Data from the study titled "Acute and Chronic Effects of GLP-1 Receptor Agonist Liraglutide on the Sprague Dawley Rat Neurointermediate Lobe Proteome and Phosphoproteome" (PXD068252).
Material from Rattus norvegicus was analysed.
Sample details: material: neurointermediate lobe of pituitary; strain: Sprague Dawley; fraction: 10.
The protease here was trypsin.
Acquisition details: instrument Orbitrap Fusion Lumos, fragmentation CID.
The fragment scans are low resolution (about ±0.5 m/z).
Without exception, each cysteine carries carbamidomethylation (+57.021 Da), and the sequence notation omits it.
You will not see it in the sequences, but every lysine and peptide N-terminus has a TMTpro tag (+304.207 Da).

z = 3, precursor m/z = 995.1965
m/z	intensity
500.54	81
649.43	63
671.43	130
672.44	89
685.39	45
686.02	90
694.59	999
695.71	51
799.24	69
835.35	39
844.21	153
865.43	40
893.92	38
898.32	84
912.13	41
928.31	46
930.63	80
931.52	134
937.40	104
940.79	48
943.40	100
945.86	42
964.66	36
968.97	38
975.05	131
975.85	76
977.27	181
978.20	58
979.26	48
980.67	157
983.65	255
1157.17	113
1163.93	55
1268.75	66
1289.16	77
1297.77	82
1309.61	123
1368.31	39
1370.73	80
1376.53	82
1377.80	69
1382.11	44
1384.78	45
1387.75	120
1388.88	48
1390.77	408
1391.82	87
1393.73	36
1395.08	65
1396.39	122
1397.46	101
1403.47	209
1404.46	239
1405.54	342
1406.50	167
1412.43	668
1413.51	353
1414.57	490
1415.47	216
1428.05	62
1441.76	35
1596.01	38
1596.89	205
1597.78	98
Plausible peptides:
- GSSGGSGAKPSDTASEATRPATLNR - high, 90%
Mods: only the fixed ones
Precursor mass error: +2.0 ppm
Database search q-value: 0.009
Stretches of unproven order: G1-A8, P10-D12, T13-E16, A17-R19, P20-N24
Marked peaks:
- y6, 671.43
- y9^2 +ATR, 500.54
- y13, 1387.75
- y13^2, 694.59
- y16^2 +PSD, 844.21
- b8, 865.43
- b9 +K, 1297.77
- b9^2, 649.43
- b12 +PSD, 1596.89
- b12^2, 799.24
- b19^2, 1157.17
- b24^2, 1405.54
- b24^3, 937.40
- y13-NH3, 1370.73
- y13-H2O^2, 685.39
- b10-NH3, 1377.80
- b24-H2O^2, 1396.39
- y13 M+1, 1388.88
- b12 M+1, 1597.78